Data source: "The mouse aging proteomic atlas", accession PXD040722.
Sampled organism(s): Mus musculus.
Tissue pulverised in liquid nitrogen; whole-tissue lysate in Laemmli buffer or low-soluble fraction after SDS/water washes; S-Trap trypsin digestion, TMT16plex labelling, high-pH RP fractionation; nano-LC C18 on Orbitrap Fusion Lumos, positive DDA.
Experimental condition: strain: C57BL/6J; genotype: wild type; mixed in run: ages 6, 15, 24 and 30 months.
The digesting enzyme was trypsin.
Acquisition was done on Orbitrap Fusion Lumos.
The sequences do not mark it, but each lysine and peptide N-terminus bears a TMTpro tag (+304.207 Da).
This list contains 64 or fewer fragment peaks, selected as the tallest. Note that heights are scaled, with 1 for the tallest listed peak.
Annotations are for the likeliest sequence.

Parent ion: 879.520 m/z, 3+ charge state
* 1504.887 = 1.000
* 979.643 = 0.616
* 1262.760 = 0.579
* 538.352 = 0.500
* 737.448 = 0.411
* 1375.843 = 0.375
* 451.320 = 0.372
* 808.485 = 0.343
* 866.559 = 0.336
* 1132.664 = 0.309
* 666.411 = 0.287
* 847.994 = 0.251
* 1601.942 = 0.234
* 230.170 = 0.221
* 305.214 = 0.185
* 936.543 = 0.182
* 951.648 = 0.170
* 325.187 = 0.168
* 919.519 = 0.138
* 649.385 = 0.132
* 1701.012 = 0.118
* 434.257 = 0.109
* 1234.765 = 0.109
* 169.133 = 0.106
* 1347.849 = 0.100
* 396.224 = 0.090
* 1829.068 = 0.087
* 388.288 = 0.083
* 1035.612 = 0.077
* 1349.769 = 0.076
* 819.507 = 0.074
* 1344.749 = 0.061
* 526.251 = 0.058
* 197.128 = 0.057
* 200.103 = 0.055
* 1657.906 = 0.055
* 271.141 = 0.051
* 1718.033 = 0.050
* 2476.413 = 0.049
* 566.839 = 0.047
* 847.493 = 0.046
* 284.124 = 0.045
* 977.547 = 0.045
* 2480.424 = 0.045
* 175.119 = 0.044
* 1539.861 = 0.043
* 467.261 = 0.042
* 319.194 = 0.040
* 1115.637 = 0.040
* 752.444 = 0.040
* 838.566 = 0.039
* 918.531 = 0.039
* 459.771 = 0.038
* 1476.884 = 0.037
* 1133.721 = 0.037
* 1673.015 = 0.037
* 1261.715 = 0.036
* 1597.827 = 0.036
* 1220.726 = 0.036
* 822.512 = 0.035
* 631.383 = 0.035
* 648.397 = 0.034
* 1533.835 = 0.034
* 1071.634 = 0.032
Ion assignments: y1 = 451.320, y2 = 538.352, y3 = 666.411, y4 = 737.448, y5 = 808.485, y6 = 936.543, y7 = 1035.612, y8 = 1132.664, y8 2+ = 566.839, y9 = 1261.715, y13 = 1657.906, b1 = 434.257, b2 = 866.559, b3 = 979.643, b5 = 1133.721, b6 = 1262.760, b7 = 1375.843, b8 = 1504.887, b9 = 1601.942, b10 = 1701.012, b11 = 1829.068, y3-H2O = 648.397, y3-NH3 = 649.385, y6-H2O = 918.531, y6-NH3 = 919.519, y6-H2O 2+ = 459.771, y8-NH3 = 1115.637, a2 = 838.566, a3 = 951.648, a6 = 1234.765, a7 = 1347.849, a8 = 1476.884, a10 = 1673.015, internal PV-CO = 169.133, internal PV = 197.128, internal QA = 200.103, internal QAA = 271.141, internal PGE = 284.124, internal PVQ = 325.187, internal PVQA = 396.224, internal PVQAA = 467.261, internal PGELE = 526.251, whole tag = 305.214
Sequence: EKLPGELEPVQAAQSK, probability 0.99
Modifications: only the fixed ones | Formula: C99[13C]21H201N23[15N]6O35 | Theoretical neutral mass: 2635.5367 Da | Intensity explained: 85% | Cleavages seen: 14 of 15 | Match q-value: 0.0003 | Protein: Eukaryotic translation initiation factor 3 subunit G (Eif3g, Q9Z1D1)